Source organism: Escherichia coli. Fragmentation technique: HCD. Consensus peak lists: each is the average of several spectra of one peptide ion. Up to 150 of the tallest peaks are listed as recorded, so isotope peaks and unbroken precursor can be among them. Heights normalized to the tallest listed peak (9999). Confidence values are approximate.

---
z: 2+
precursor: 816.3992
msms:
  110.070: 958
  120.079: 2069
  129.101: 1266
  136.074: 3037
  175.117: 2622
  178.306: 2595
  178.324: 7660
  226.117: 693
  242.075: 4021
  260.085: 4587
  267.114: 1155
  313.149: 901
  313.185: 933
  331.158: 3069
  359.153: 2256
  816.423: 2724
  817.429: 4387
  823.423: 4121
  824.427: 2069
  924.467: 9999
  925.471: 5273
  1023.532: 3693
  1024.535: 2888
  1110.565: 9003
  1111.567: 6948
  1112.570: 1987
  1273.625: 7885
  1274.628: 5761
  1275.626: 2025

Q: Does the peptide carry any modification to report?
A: No modifications to list.

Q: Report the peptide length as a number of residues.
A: Residue count: 15.

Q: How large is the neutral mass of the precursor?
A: 1630.784 Da = 2 × (m/z − 1.00728).

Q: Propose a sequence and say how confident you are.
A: {"GSDVYSVTSFTELAR": "near certain"}

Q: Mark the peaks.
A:
- F immonium, 120.079
- Y immonium, 136.074
- y1, 175.117
- b3-H2O, 242.075
- b3, 260.085
- a4, 331.158
- b4, 359.153
- y7, 823.423
- y7 isotope, 824.427
- y8, 924.467
- y8 isotope, 925.471
- y9, 1023.532
- y9 isotope, 1024.535
- y10, 1110.565
- y10 isotope, 1111.567
- y10 2nd isotope, 1112.570
- y11, 1273.625
- y11 isotope, 1274.628
- y11 2nd isotope, 1275.626

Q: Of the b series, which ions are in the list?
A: b3 and b4.

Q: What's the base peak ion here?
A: The peak at m/z 924.467 is assigned to y8, which represents the last 8 residues (TSFTELAR), charge 1+.

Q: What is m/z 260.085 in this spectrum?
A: The peak at m/z 260.085 belongs to b3, i.e. the first 3 residues (GSD), charge 1+.

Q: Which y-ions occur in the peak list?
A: y1, y7, y8, y9, y10 and y11.